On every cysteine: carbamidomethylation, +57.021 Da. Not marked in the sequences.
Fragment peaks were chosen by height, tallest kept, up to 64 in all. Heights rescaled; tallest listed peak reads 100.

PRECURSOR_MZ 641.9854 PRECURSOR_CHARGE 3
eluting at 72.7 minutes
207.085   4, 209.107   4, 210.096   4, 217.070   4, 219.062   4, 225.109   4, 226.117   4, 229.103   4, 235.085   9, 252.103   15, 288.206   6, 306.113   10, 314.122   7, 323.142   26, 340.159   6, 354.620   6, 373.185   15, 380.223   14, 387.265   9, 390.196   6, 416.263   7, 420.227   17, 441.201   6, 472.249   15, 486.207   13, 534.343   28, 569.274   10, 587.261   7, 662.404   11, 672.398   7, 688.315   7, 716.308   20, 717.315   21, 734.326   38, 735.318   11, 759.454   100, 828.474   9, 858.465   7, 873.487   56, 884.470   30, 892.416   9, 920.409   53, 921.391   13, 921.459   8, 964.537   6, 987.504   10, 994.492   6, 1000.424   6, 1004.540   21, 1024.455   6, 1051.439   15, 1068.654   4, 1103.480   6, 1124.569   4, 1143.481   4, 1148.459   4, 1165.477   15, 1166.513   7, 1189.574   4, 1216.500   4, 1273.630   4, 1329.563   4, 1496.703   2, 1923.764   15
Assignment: NHAYTFWMNPQFVIR
P(correct): 99%
Molecular formula: C91H126N24O21S
Theoretical neutral mass: 1922.9250 Da
Precursor mass error: +4.9 ppm
Explained intensity: 61%
Bond coverage: 11 of 14
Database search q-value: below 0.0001
Observed mass: 1922.934 Da
Order not shown by the fragments: N1-A3, I14-R15
Marked peaks:
m/z 288.206: y(2)+
m/z 387.265: y(3)+
m/z 534.343: y(4)+
m/z 662.404: y(5)+
m/z 759.454: y(6)+
m/z 380.223: y(6)++
m/z 873.487: y(7)+
m/z 1004.540: y(8)+
m/z 323.142: b(3)+
m/z 486.207: b(4)+
m/z 587.261: b(5)+
m/z 734.326: b(6)+
m/z 920.409: b(7)+
m/z 1051.439: b(8)+
m/z 1165.477: b(9)+
m/z 987.504: y(8)-NH3+
m/z 235.085: b(2)-NH3+
m/z 716.308: b(6)-H2O+
m/z 1148.459: b(9)-NH3+
m/z 892.416: a(7)+
m/z 226.117: int. PQ
m/z 340.159: int. NPQ
m/z 373.185: int. PQF

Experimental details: Source organism: Oncorhynchus mykiss. Conditions of this sample: material: posterior intestinal mucosa; treatment: mock exposure (sterile tryptic soya broth); time: 3 days post exposure; extract: FASP tryptic digest. Proteins were cut into peptides with trypsin. The data come from TripleTOF 5600.